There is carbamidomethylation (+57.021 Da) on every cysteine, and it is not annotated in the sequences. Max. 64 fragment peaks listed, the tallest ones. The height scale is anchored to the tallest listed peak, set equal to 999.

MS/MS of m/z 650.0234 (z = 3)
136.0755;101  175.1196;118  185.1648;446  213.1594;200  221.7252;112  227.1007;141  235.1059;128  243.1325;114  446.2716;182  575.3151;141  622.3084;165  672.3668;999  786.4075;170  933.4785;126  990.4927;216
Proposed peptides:
1. LVSFIELGVGFNPELTGR | 90%
Formula: C90H142N22O26
Theoretical neutral mass: 1947.0466 Da
Backbone bonds with an ion: 8 of 17
Protein match: ABC transporter ATP-binding protein (rgpDc, O82876)
Location: 94-111
Neutral mass: 1947.048 Da
Order not shown by the fragments: L1-V2, S3-V9, L15-G17
Peak annotations:
175.1196 y1
185.1648 a2
213.1594 b2
227.1007 int(PE)
235.1059 int(SF)
243.1325 int(IE)
446.2716 y4
575.3151 y5
672.3668 y6
786.4075 y7
933.4785 y8
990.4927 y9

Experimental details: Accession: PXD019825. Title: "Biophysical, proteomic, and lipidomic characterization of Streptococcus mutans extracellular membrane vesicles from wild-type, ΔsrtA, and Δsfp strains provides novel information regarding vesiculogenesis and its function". Sample source (organism): Streptococcus mutans serotype C. Recorded for this sample: material: cytoplasmic membrane; medium: Terleckyj defined medium; genotype: srtA deletion. The peptides come from proteins digested with trypsin. Instrument | Q Exactive HF.